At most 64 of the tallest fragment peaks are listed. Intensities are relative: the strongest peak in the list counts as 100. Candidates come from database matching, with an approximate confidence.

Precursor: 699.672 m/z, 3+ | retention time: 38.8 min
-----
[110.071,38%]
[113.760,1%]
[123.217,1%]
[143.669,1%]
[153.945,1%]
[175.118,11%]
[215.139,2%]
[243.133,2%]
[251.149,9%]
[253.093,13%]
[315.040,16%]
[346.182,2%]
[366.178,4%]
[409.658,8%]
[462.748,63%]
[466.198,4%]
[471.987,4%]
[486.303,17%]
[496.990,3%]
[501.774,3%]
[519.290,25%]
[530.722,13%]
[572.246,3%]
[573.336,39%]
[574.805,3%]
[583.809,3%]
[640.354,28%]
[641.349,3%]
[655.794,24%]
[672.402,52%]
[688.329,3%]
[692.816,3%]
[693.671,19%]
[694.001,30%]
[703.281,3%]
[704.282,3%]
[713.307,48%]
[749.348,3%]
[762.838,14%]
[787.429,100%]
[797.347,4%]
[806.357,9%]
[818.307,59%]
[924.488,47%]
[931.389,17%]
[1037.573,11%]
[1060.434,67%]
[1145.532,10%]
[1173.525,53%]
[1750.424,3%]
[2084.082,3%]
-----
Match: NGRDEMDIELHDVSPITR, 99%
Modified residues: none | Formula: C86H141N27O32S | Intensity explained: 93% | Bond coverage: 11 of 17 | Organism: Homo sapiens | Residues the ladder does not order: N1-E5, P15-T17
Peak labels:
ion	m/z
y7	787.429
b9	1060.434
y8^2+	462.748
b7	818.307
b10	1173.525
y6	672.402
b12^2+	713.307
y8	924.488
y5	573.336
immonium H	110.071
p-NH3^3+	694.001
y11^2+	640.354
y9^2+	519.290
b11^2+	655.794
p-H2O^3+	693.671
y4	486.303
b8	931.389
b13^2+	762.838
int(HD)	253.093
b9^2+	530.722
y9	1037.573
y1	175.118
b14^2+	806.357
int(LH)	251.149
b7^2+	409.658
b8^2+	466.198
int(LHD)	366.178
b14-H2O^2+	797.347
b5	572.246
y10^2+	583.809
b6	703.281
y10-H2O^2+	574.805
int(IT)	215.139
int(IE)	243.133

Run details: The sample was taken from Homo sapiens. The sample was digested using trypsin. Fragmentation type: HCD.